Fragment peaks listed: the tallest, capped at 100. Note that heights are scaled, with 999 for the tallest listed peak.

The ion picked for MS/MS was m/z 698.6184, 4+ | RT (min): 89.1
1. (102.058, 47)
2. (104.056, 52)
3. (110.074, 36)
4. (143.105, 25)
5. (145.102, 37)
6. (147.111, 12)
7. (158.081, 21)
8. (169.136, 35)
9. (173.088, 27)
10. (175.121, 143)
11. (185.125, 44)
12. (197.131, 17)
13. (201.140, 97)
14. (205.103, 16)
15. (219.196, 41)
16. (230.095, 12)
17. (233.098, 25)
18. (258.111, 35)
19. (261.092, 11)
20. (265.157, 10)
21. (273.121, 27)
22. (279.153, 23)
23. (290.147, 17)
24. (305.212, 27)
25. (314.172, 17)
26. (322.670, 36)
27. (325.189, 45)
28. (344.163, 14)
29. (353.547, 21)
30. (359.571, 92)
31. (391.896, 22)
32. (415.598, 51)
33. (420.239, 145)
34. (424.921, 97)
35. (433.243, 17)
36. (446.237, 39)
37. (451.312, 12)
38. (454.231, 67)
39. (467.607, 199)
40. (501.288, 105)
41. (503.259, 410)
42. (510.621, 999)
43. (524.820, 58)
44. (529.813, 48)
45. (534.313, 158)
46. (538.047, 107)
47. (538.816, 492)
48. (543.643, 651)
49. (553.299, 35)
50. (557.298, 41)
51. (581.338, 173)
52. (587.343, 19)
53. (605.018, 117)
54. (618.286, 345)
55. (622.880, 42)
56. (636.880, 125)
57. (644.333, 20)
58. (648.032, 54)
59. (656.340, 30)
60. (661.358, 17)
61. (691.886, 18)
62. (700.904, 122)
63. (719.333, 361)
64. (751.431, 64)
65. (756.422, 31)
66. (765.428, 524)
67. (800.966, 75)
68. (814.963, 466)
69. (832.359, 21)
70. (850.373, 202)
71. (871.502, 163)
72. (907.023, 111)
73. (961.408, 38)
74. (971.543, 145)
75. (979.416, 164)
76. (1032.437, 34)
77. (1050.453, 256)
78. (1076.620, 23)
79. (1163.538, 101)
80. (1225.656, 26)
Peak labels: 175.121 = y1 +R; 290.147 = y2 +D; 446.237 = y4 +GV; 503.259 = y5 +G; 618.286 = y6 +D; 719.333 = y7 +T; 850.373 = y8 +M; 979.416 = y9 +E; 1050.453 = y10 +A; 1163.538 = y11 +I; 420.239 = b1 +[iTRAQ8plex]-D; 557.298 = b2 +H; 279.153 = b2++; 644.333 = b3 +S; 322.670 = b3++; 1076.620 = b4 +K[iTRAQ8plex]; 538.816 = b4++; 587.343 = b5++ +P; 391.896 = b5+++; 636.880 = b6++ +V; 424.921 = b6+++; 700.904 = b7++ +Q; 467.607 = b7+++; 765.428 = b8++ +E; 510.621 = b8+++; 814.963 = b9++ +V; 543.643 = b9+++; 871.502 = b10++ +I; 581.338 = b10+++; 907.023 = b11++ +A; 605.018 = b11+++; 971.543 = b12++ +E; 648.032 = b12+++; 273.121 = y2-NH3; 832.359 = y8-H2O; 961.408 = y9-H2O; 1032.437 = y10-H2O; 529.813 = b4-H2O++; 756.422 = b8-H2O++; 261.092 = internal EM; 314.172 = internal IAE; 325.189 = internal PVQ; 454.231 = internal PVQE; 553.299 = internal PVQEV; 104.056 = imm(M); 110.074 = imm(H); 305.212 = whole tag
First choice: [iTRAQ8plex]-DHSK[iTRAQ8plex]PVQEVIAEMTDGGVDR
Conf.: high
Modifications: an iTRAQ 8-plex tag on the N-terminus and an iTRAQ 8-plex tag on K4; Formula: C104[13C]14H195N33[15N]2O40S; Theoretical neutral mass: 2790.4432 Da; Share of listed intensity explained: 84%; From protein: Alcohol dehydrogenase 1 (Lalb_Chr23g0271341, A0A6A4NIT5); Neutral mass: 2790.444 Da; Residues the ladder does not order: G17-V18

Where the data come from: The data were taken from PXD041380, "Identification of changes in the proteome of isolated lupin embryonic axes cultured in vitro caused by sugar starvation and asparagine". Species listed for the study: Lupinus albus and Lupinus mutabilis. enzyme=trypsin. The instrument in this experiment was Q Exactive.